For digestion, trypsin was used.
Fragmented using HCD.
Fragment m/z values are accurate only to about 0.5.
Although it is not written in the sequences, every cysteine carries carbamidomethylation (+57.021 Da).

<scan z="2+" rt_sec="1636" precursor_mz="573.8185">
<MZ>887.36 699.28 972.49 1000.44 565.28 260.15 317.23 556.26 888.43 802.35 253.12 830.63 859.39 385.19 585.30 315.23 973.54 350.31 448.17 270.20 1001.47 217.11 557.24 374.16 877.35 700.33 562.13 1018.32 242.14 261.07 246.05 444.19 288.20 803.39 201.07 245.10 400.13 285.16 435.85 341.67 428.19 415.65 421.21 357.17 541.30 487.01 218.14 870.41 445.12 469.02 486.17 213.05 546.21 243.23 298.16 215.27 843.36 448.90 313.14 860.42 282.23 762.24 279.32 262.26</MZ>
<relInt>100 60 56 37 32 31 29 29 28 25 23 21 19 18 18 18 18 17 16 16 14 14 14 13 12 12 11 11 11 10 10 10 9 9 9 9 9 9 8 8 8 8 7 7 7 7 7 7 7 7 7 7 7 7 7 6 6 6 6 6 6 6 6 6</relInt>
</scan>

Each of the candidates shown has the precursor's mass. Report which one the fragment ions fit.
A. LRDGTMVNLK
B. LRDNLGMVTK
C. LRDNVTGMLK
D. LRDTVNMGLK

Which one? D, LRDTVNMGLK. Counting the matched b and y ions gives 9 for A, 5 for B, 11 for C and 17 for D.

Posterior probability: 0.99
Marked peaks: 260.15 (y2), 317.23 (y3), 448.17 (y4), 562.13 (y5), 762.24 (y7), 877.35 (y8), 270.20 (b2), 385.19 (b3), 486.17 (b4), 585.30 (b5), 699.28 (b6), 350.31 (b6++), 415.65 (b7++), 887.36 (b8), 444.19 (b8++), 1000.44 (b9), 253.12 (b2-NH3), 870.41 (b8-NH3), 357.17 (a3), 802.35 (a7), 972.49 (a9), 242.14 (a2 or y2-H2O), 859.39 (y8-H2O or a8), 700.33 (b6 isotope), 888.43 (b8 isotope), 1001.47 (b9 isotope)